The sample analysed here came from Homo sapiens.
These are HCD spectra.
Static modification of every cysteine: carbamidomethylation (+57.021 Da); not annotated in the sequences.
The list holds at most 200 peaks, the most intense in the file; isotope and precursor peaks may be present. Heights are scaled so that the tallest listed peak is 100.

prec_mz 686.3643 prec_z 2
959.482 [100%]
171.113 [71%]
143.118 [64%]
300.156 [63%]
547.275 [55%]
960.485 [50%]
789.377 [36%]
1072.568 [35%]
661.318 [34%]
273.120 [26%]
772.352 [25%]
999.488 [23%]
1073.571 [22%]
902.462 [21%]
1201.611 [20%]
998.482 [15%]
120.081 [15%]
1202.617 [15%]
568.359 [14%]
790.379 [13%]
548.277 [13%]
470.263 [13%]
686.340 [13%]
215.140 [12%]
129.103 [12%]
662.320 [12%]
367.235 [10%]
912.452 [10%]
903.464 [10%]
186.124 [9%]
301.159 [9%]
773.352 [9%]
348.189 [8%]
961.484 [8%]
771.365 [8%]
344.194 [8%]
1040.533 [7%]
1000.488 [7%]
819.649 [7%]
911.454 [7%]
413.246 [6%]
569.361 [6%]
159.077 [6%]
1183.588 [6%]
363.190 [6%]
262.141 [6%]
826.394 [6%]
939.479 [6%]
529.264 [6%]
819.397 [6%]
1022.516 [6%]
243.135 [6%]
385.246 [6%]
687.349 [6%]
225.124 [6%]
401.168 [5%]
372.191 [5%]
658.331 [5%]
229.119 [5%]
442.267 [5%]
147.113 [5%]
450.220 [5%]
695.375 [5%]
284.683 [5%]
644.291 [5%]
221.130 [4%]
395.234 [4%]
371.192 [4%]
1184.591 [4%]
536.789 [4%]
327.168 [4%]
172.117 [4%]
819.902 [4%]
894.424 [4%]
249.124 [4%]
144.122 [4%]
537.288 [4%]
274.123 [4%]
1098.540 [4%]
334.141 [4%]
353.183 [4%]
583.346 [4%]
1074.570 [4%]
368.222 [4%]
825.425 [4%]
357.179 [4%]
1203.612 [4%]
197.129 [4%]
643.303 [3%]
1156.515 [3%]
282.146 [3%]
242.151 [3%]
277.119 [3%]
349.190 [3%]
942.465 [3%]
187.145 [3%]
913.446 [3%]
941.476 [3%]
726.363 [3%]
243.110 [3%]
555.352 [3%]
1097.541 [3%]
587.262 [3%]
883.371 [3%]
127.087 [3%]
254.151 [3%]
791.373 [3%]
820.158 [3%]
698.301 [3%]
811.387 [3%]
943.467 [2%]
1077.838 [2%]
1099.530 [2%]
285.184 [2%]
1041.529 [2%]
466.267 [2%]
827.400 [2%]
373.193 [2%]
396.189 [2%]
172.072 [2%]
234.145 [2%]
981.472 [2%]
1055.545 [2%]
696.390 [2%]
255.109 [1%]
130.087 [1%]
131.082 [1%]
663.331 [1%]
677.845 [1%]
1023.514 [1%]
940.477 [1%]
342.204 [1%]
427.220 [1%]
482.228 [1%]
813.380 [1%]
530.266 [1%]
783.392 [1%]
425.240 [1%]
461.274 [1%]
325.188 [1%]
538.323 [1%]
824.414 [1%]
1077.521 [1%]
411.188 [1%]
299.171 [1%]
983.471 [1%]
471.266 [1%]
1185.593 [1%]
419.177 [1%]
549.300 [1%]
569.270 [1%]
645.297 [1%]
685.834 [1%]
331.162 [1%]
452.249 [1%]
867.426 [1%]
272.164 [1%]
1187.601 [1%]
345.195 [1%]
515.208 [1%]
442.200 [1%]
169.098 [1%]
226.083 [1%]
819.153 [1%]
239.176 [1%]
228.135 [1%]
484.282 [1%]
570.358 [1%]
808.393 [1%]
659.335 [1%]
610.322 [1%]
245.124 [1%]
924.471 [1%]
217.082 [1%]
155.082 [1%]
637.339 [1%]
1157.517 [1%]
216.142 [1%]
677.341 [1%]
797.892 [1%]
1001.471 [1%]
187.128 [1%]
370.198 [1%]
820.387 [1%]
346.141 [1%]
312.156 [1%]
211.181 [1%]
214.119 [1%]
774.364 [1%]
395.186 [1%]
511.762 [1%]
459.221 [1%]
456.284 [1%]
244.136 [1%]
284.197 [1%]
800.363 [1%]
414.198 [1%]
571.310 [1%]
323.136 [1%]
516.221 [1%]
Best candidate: AVELGIQNPSTDK
How sure: confident
Elemental formula: C58H98N16O22 | Precursor error: +7.2 ppm | Share of listed intensity explained: 65% | From protein: Myosin light chain kinase 2, skeletal/cardiac muscle (MYLK2, Q9H1R3) | Location: 7-19 | Neutral mass: 1370.714 Da | Residues the ladder does not order: A1-V2
Fragment matches: 129.103 [y1-18], 130.087 [y1-17], 143.118 [a2], 144.122 [a2 isotope], 147.113 [y1], 171.113 [b2], 172.117 [b2 isotope], 215.140 [EL-28 internal], 216.142 [EL-28 internal isotope], 217.082 [TD internal], 225.124 [EL-18 internal], 229.119 [VE internal], 242.151 [IQ internal], 243.110 [QN internal], 243.135 [EL internal], 244.136 [EL internal isotope], 262.141 [y2], 272.164 [a3], 282.146 [b3-18], 284.197 [LGI internal], 299.171 [GIQ internal], 300.156 [b3], 301.159 [b3 isotope], 331.162 [y6^2+], 342.204 [VEL internal], 363.190 [y3], 395.234 [b4-18], 401.168 [PSTD internal], 442.267 [a5], 450.220 [y4], 452.249 [b5-18], 470.263 [b5], 471.266 [b5 isotope], 529.264 [y5-18], 530.266 [y5-18 isotope], 536.789 [y10^2+], 537.288 [y10^2+ isotope], 547.275 [y5], 548.277 [y5 isotope], 555.352 [a6], 583.346 [b6], 643.303 [y6-18], 644.291 [y6-17], 645.297 [y6-17 isotope], 661.318 [y6], 662.320 [y6 isotope], 677.845 [parent-17^2+], 771.365 [y7-18], 772.352 [y7-17], 773.352 [y7-17 isotope], 789.377 [y7], 790.379 [y7 isotope], 902.462 [y8], 903.464 [y8 isotope], 941.476 [y9-18], 942.465 [y9-17], 943.467 [y9-17 isotope], 959.482 [y9], 960.485 [y9 isotope], 961.484 [y9 2nd isotope], 1055.545 [y10-17], 1072.568 [y10], 1073.571 [y10 isotope], 1074.570 [y10 2nd isotope], 1201.611 [y11], 1202.617 [y11 isotope], 1203.612 [y11 2nd isotope]